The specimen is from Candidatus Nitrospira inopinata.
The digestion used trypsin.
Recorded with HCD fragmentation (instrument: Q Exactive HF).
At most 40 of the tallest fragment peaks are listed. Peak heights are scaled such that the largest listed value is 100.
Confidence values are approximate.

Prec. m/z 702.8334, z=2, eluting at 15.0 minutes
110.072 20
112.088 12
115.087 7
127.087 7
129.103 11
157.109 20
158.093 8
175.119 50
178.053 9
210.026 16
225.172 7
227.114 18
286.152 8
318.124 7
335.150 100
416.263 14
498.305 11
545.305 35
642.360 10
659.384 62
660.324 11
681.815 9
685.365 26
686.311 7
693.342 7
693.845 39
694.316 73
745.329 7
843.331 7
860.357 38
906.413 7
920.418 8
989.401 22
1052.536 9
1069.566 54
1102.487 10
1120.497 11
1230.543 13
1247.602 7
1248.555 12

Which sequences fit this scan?
RQAEMEDELQR
ID confidence: firm

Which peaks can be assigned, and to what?
precursor-NH3++ 694.316; y1 175.119; b7 860.357; y4 545.305; b8 989.401; y1-H2O 157.109; y3 416.263; b10 1230.543; immonium R-NH3 112.088; y10 1248.555; y9 1120.497; b9 1102.487; y2-NH3 286.152; y1-NH3 158.093; y7 920.418; b6 745.329; b7-NH3 843.331
Probably mixed in: RLVEVGTAQDC[+57.0215]R [z=2] - y2 335.150; b4 498.305; y8 906.413; b10 1069.566; y11 1247.602